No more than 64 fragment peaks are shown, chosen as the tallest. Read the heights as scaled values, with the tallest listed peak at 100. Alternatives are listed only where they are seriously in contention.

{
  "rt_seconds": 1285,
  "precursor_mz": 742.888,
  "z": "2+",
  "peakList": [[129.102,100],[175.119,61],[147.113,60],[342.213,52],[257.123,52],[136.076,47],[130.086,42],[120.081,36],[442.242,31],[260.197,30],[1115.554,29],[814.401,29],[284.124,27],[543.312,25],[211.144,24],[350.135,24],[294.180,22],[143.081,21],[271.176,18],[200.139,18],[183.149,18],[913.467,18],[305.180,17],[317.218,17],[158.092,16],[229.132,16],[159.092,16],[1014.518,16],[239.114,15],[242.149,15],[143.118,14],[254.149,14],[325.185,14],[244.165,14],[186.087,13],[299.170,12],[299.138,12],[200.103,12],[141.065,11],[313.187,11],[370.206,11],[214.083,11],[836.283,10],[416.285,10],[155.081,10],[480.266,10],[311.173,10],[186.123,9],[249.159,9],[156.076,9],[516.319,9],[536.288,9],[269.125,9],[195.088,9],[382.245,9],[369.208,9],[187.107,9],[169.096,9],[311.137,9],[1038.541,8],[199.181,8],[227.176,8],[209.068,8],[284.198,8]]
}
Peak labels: y1 (147.11); y3 (305.18); y4 (442.24); y8 (814.40); y9 (913.47); y10 (1014.52); y11 (1115.55); b2 (143.08); b3 (200.10); b4 (257.12); b5 (370.21); y1-H2O (129.10); y1-NH3 (130.09); y2-H2O (200.14); b4-H2O (239.11); a5 (342.21); int. AGG (186.09); int. AGGI (299.17)
Putative peptide: AAGGITTVASVDHSAK
Assignment confidence: 99%
Modifications: none
Molecular formula: C62H105N19O23
Matched intensity: 44%
Bond coverage: 10 of 15
Source protein: TRL-like protein family (NSPZN2_11422, A0ABM8QU16)
Location: 77-92

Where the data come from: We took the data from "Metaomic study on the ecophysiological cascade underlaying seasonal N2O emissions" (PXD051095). Long-term metaproteomics, resolved with metagenomes, was combined with ex situ kinetic tests to study the ecophysiology of a nitrous oxide (N2O)-emitting wastewater treatment plant community across seasons. The aim was to find the environmental and operational triggers of nitrification imbalance that lead to N2O emissions. Runs are activated sludge biomass samples collected over time. The sample: organism: wastewater treatment plant microbial community; extract: total protein, tryptic peptides. The digestion used trypsin. Instrument and fragmentation method: Q Exactive Plus, HCD.